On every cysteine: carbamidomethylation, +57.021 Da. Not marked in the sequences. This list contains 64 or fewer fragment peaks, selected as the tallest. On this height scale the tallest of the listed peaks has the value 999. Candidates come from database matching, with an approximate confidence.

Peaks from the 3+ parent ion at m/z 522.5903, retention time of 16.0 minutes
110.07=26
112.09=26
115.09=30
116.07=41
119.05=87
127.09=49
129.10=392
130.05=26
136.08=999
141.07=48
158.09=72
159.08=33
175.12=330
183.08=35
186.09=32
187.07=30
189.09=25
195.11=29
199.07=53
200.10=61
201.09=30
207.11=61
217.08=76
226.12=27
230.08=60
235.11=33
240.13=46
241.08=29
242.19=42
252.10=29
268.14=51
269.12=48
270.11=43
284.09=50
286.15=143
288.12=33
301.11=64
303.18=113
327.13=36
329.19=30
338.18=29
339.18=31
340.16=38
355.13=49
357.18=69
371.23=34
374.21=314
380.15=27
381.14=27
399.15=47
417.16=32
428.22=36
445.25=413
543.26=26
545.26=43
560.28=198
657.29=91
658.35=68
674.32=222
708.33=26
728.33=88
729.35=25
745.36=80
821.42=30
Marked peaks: y(1) = 175.12 | y(2) = 303.18 | y(3) = 374.21 | y(4) = 445.25 | y(5) = 560.28 | y(6) = 674.32 | y(7) = 745.36 | b(2) = 242.19 | b(3) = 371.23 | b(6) = 658.35 | y(1)-NH3 = 158.09 | y(2)-NH3 = 286.15 | y(4)-NH3 = 428.22 | y(6)-NH3 = 657.29 | y(7)-NH3 = 728.33 | internal AS-H2O = 141.07 | internal AS = 159.08 | internal EA-H2O = 183.08 | internal AN = 186.09 | internal DA = 187.07 | internal SE-CO = 189.09 | internal SE-H2O = 199.07 | internal AQ = 200.10 | internal EA = 201.09 | internal YA-CO = 207.11 | internal SE = 217.08 | internal ND = 230.08 | internal YA = 235.11 | internal EAS-H2O = 270.11 | internal EAS = 288.12 | internal AND = 301.11 | internal EASE = 417.16 | immonium R-NH3 = 112.09 | immonium Y = 136.08
Peptide call: IKEASEYANDAAQR
Estimated confidence: 98%
Modified residues: none; Molecular formula: C65H104N20O25; Monoisotopic mass: 1564.7481 Da; Error: +0.6 ppm; Precursor neutral mass: 1564.749 Da

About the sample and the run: The digesting enzyme was trypsin. Precursors were fragmented using HCD.